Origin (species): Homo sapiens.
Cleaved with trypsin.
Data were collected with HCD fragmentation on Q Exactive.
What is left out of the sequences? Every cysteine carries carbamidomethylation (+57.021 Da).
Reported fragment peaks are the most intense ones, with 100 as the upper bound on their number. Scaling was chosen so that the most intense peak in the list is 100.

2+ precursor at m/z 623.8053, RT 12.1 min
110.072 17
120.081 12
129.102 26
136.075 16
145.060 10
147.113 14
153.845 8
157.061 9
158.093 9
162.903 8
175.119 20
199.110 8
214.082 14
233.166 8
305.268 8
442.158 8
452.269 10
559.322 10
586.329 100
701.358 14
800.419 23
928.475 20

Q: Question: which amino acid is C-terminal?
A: Arginine, written R.

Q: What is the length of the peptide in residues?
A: Residues: 13.

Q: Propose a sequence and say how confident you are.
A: GSSSGAVDPSVQR - almost certain, 99%

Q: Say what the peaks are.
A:
  586.329 y5
  800.419 y7
  175.119 y1
  928.475 y9
  214.082 b3-H2O
  701.358 y6
  145.060 b2
  158.093 y1-NH3

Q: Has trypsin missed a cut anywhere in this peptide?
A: There are none.

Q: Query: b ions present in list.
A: b2.